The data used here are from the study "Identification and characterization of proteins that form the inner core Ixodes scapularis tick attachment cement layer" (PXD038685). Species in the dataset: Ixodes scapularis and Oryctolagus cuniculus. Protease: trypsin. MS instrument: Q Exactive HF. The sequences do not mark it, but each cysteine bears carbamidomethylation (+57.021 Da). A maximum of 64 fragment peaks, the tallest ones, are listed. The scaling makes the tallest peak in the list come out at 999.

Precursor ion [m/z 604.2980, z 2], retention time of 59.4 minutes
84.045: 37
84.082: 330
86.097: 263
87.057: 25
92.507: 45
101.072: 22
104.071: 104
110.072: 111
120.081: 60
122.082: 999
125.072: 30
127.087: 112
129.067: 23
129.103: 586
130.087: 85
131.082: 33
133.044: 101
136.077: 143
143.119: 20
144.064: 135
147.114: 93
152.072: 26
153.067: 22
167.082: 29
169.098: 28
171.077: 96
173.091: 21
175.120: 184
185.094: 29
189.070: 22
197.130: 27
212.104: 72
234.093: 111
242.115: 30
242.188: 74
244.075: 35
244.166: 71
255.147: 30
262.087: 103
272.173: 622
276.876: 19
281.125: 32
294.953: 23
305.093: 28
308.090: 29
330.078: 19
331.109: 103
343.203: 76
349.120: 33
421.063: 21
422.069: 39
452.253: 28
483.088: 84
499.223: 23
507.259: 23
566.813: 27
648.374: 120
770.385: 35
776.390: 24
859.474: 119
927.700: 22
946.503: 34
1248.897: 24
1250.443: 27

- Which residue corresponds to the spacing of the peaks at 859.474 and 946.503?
  The observed gap, 87.029, agrees with the residue mass of serine (S), 87.032.

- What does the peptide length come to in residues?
  11 residues in total.

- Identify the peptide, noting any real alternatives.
  1) CTSPNPVFSAK (confidence 0.99)

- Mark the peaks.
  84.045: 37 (n/a)
84.082: 330 (imm(K-NH3))
86.097: 263 (n/a)
87.057: 25 (imm(N))
92.507: 45 (n/a)
101.072: 22 (n/a)
104.071: 104 (n/a)
110.072: 111 (n/a)
120.081: 60 (imm(F))
122.082: 999 (n/a)
125.072: 30 (n/a)
127.087: 112 (n/a)
129.067: 23 (n/a)
129.103: 586 (y1-H2O+)
130.087: 85 (y1-NH3+)
131.082: 33 (n/a)
133.044: 101 (a1+)
136.077: 143 (n/a)
143.119: 20 (n/a)
144.064: 135 (n/a)
147.114: 93 (y1+)
152.072: 26 (n/a)
153.067: 22 (n/a)
167.082: 29 (n/a)
169.098: 28 (n/a)
171.077: 96 (n/a)
173.091: 21 (n/a)
175.120: 184 (n/a)
185.094: 29 (n/a)
189.070: 22 (n/a)
197.130: 27 (n/a)
212.104: 72 (n/a)
234.093: 111 (a2+)
242.115: 30 (n/a)
242.188: 74 (n/a)
244.075: 35 (b2-H2O+)
244.166: 71 (n/a)
255.147: 30 (n/a)
262.087: 103 (b2+)
272.173: 622 (n/a)
276.876: 19 (n/a)
281.125: 32 (n/a)
294.953: 23 (n/a)
305.093: 28 (n/a)
308.090: 29 (n/a)
330.078: 19 (n/a)
331.109: 103 (b3-H2O+)
343.203: 76 (n/a)
349.120: 33 (b3+)
421.063: 21 (n/a)
422.069: 39 (n/a)
452.253: 28 (y4+)
483.088: 84 (n/a)
499.223: 23 (n/a)
507.259: 23 (n/a)
566.813: 27 (n/a)
648.374: 120 (y6+)
770.385: 35 (n/a)
776.390: 24 (n/a)
859.474: 119 (y8+)
927.700: 22 (n/a)
946.503: 34 (y9+)
1248.897: 24 (n/a)
1250.443: 27 (n/a)

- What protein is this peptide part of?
  Glutathione peroxidase (Q4PMF0, Ixodes scapularis), residues 156 to 166.